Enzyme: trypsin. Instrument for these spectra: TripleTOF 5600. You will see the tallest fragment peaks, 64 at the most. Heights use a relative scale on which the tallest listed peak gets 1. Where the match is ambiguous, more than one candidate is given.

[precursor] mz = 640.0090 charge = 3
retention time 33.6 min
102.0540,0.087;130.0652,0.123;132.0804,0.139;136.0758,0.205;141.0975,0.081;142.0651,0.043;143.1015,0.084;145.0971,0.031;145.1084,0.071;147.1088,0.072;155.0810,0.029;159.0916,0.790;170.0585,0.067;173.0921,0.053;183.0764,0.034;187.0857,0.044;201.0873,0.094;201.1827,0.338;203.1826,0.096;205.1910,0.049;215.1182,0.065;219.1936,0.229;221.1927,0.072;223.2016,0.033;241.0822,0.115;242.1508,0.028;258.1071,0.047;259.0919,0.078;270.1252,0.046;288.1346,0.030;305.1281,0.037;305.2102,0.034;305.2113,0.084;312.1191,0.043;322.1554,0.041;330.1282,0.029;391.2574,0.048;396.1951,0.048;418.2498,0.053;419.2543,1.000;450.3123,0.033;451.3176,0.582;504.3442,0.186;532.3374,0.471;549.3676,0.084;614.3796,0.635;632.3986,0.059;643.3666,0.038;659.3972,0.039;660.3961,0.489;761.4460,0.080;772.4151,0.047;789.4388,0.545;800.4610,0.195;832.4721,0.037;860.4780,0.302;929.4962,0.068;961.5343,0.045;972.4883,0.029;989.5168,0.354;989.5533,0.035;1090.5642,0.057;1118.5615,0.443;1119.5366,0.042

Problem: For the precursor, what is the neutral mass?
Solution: 1917.005 Da, i.e. (m/z − 1.00728) × 3.

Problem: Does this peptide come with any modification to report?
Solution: Reportable modification: yes; an iTRAQ 8-plex tag on the N-terminus and an iTRAQ 8-plex tag on K10.

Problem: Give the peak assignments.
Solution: 451.3176 y1, 614.3796 y2, 800.4610 y3, 929.4962 y4, 419.2543 b1, 532.3374 b2, 660.3961 b3, 789.4388 b4, 860.4780 b5, 989.5168 b6, 1118.5615 b7, 643.3666 b3-NH3, 772.4151 b4-NH3, 972.4883 b6-NH3, 391.2574 a1, 504.3442 a2, 632.3986 a3, 761.4460 a4, 1090.5642 a7, 173.0921 internal-EA-CO, 183.0764 internal-EA-H2O, 201.0873 internal-EA, 241.0822 internal-EE-H2O, 242.1508 internal-LQ, 258.1071 internal-QE, 259.0919 internal-EE, 312.1191 internal-EAE-H2O, 330.1282 internal-EAE, 102.0540 E immonium, 136.0758 Y immonium, 159.0916 W immonium, 305.2113 tag ion

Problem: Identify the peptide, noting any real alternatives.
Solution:
#1 (+304.21)-NLQEAEEWYK(+304.21) [99%]

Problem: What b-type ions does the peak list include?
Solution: b1, b2, b3, b4, b5, b6 and b7.